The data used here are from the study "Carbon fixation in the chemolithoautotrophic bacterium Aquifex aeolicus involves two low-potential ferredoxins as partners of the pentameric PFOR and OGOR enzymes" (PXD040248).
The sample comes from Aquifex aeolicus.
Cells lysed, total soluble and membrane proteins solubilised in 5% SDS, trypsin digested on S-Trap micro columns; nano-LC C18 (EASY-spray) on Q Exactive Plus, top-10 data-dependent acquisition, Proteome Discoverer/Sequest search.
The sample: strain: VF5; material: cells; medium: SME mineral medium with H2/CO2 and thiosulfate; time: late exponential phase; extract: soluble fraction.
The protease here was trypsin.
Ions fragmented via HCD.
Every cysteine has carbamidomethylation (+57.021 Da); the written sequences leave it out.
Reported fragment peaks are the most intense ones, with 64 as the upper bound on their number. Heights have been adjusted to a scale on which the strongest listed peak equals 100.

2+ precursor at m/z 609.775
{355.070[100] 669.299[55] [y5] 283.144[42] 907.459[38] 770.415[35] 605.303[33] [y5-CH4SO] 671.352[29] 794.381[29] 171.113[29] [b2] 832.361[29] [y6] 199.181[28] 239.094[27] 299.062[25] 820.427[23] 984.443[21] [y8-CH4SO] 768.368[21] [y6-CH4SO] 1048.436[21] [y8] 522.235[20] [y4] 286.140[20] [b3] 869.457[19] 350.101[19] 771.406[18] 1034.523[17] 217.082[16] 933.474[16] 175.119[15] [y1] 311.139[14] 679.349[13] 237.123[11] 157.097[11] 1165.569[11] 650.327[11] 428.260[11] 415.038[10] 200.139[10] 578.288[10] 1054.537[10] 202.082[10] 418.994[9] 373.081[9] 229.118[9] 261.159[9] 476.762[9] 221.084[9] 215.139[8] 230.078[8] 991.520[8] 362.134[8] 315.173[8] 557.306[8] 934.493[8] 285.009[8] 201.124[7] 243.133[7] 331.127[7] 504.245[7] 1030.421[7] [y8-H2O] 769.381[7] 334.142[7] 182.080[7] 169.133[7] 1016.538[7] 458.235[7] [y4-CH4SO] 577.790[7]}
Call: GLDTYFEM(ox)AR
Confidence in the match: confident
Runners-up: none close
Chemical formula: C53H79N13O18S
Monoisotopic mass: 1217.5387 Da
Matched intensity: 26%
Cleavages seen: 6 of 9
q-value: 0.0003
Protein: 5-methyltetrahydropteroyltriglutamate--homocysteine methyltransferase (metE, O67606)
Location: 87-96
Taxon: Aquifex aeolicus
Observed mass: 1217.535 Da